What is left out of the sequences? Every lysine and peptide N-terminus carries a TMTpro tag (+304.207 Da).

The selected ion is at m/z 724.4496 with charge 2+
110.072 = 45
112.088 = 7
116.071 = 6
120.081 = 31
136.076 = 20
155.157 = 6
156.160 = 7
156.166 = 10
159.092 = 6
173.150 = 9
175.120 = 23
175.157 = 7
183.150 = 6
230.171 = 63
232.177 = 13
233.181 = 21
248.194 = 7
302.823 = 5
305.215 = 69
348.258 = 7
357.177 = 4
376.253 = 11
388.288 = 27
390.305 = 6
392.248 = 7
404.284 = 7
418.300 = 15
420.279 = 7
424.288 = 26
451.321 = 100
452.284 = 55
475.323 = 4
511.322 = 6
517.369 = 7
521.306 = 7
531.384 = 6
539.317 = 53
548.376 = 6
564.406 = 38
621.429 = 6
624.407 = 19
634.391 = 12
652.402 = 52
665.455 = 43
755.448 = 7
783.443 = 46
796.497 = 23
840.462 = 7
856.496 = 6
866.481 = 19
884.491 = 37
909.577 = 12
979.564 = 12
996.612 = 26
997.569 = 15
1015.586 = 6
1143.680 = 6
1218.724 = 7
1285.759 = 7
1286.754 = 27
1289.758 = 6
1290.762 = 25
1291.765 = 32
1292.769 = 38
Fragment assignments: y1+ = 451.321, intact tag = 305.215, b1+ = 452.284, b2+ = 539.317, b3+ = 652.402, b4+ = 783.443, y3+ = 665.455, y2+ = 564.406, b5+ = 884.491, immonium F = 120.081, y6+ = 996.612, a1+ = 424.288, y4+ = 796.497, a3+ = 624.407, b5-H2O+ = 866.481, b6+ = 997.569, b6-H2O+ = 979.564, y5+ = 909.577, b3-H2O+ = 634.391, a4+ = 755.448, b2-H2O+ = 521.306, a5+ = 856.496, a2+ = 511.322
Leading candidate: FSLMTLK
Estimated probability: 99%
PTMs: only the fixed ones; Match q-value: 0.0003; Protein match: Cytochrome P450 2C44 (Cyp2c23, E9Q5K4); Taxon: Mus musculus; Measured neutral mass: 1446.885 Da

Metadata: Organism of origin: Mus musculus. Sample conditions: run type: fraction series; material: liver; fraction: 22. Proteolysis was carried out with trypsin. How were the spectra acquired? On Orbitrap Exploris 480, using HCD.